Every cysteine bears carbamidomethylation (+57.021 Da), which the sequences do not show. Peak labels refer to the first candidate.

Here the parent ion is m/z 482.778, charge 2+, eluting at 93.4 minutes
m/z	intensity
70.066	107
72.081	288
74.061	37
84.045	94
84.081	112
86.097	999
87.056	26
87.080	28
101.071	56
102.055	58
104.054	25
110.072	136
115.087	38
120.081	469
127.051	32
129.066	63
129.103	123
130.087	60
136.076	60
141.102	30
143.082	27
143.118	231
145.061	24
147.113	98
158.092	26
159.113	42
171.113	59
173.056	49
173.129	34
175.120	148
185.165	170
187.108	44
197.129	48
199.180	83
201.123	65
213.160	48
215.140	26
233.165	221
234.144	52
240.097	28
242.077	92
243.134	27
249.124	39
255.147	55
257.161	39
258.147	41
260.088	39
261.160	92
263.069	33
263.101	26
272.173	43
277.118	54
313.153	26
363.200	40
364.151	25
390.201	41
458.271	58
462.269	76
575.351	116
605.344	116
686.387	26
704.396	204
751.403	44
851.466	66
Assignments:
72.08,V immonium
74.06,T immonium
84.05,E-H2O immonium
86.10,L/I immonium
102.06,E immonium
120.08,F immonium
158.09,y1-NH3
173.13,VT-CO internal
175.12,y1
185.17,IV-CO internal
201.12,VT internal
213.16,IV internal
215.14,EI-CO internal
233.17,a2
243.13,EI internal
249.12,FE-CO internal
261.16,b2
277.12,FE internal
363.20,y3
390.20,b3
462.27,y4
575.35,y5
686.39,y6-H2O
704.40,y6
851.47,y7
Sequence: IFEIVTSR
Estimated confidence: very strong, 99%
Competing matches: none found
Calculated mass: 963.5389 Da
Cleavages seen: 6 of 7
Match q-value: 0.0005
Protein: WD repeat-containing protein wdr-5.1 (wdr-5.1, Q17963)
Organism: Caenorhabditis elegans
Observed mass: 963.541 Da
Order taken from the database: T6-S7

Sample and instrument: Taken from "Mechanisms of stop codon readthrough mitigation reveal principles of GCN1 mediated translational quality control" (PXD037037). The study covers Caenorhabditis elegans and Homo sapiens. Protease: trypsin. Spectra from Q Exactive HF, fragmentation method HCD.